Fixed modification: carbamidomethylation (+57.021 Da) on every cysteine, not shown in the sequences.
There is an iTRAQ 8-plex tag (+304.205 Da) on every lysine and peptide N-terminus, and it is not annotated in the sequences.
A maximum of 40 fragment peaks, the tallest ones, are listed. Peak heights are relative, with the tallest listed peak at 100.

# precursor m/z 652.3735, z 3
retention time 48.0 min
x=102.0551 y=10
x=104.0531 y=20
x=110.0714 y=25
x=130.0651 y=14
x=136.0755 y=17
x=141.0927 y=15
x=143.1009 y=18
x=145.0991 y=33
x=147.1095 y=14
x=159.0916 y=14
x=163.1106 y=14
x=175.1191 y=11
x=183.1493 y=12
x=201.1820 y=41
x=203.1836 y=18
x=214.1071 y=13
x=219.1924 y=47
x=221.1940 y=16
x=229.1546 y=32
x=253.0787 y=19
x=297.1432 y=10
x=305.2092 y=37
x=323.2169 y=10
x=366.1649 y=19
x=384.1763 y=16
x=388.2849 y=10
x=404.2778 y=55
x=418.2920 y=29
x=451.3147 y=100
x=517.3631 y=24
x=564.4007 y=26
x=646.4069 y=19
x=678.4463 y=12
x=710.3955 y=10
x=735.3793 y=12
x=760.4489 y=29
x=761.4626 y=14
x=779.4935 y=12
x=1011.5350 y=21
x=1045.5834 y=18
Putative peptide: VIENLDGMTNLK (almost certain, 99%)
Modified residues: only the fixed ones
Precursor error: -1.6 ppm
Intensity explained: 41%
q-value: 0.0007
Precursor neutral mass: 1954.099 Da
Order not fixed by the main ion series: L5-G7
Peak identities:
y1+: 451.3147
b1+: 404.2778
intact tag: 305.2092
b4+: 760.4489
y2+: 564.4007
b2+: 517.3631
immonium M: 104.0531
b3+: 646.4069
b7+: 1045.5834
y3+: 678.4463
y4+: 779.4935
immonium E: 102.0551

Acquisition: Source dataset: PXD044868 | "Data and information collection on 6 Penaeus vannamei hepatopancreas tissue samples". The biological source of the sample is Penaeus vannamei. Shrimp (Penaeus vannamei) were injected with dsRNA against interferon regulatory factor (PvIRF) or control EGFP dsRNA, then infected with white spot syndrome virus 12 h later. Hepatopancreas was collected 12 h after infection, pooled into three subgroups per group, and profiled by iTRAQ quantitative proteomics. Recorded for this sample: material: hepatopancreas; treatment: white spot syndrome virus infection; time: 12 h post infection. Cleaved with trypsin. Instrument for these spectra: Q Exactive HF.